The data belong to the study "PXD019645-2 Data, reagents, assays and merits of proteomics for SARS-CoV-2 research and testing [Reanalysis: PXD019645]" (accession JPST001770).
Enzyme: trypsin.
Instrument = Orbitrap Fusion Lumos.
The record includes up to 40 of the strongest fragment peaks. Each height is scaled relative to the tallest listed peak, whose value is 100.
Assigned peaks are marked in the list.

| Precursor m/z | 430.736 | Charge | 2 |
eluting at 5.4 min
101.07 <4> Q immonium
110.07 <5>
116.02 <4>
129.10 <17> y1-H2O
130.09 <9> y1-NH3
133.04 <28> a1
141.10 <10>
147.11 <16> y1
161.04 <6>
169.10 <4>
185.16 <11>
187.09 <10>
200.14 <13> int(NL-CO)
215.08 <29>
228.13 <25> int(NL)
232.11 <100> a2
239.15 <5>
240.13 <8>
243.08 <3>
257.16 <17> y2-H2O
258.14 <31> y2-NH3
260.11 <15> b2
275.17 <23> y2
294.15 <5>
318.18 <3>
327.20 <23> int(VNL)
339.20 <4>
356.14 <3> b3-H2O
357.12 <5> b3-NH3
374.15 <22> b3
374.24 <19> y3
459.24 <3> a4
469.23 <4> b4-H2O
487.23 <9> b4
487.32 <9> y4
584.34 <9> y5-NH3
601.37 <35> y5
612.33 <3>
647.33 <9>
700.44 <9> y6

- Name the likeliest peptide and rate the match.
  C[+57.0215]VNLVQK (confidence 0.99)

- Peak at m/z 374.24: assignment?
  You are looking at y3 at m/z 374.24, which corresponds to the last 3 residues (VQK), charge 1+.

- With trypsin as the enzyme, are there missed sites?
  Zero.

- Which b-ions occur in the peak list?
  b2, b3 and b4.